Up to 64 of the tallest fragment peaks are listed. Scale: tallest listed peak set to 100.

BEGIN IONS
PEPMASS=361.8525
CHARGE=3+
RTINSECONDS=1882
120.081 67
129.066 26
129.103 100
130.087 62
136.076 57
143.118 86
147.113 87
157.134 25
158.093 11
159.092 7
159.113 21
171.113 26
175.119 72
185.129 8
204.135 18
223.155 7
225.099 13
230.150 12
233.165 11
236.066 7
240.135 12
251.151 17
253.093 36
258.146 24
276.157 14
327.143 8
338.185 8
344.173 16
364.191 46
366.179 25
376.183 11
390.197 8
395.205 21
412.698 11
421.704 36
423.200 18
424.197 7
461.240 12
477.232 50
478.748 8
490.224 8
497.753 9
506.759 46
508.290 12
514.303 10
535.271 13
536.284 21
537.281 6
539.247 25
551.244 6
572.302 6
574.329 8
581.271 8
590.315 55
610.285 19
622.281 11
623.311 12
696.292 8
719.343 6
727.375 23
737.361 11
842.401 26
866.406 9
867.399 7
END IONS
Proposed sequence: AGLDHLSNEK
Est. probability: 99%
Mods: none
Calculated monoisotopic mass: 1082.5356 Da
Share of listed intensity explained: 46%
Cleavages seen: 9 of 9
Observed mass: 1082.536 Da
Order not fixed by the main ion series: none
Fragment matches: 129.103 y1-18, 147.113 y1, 130.087 y1-17, 590.315 y5, 477.232 y4, 506.759 y9^2, 364.191 y6^2, 421.704 y7^2, 129.066 b2, 842.401 y7, 366.179 internal LDH, 258.146 y2-18, 727.375 y6, 423.200 internal GLDH, 276.157 y2, 412.698 y7-18^2, 497.753 y9-18^2, 390.197 y3, 338.185 internal HLS, 572.302 y5-18

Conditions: The biological material was derived from Bombyx mori. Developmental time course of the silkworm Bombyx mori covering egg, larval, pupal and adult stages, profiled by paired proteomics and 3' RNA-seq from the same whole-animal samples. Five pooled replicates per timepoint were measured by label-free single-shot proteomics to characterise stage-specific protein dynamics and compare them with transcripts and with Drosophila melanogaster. The sample: material: whole animal; time: pupa, day 3 post-pupation; stage: pupa. Digestion: trypsin. The fragmentation method was HCD, and the measurements were made on Orbitrap Exploris 480.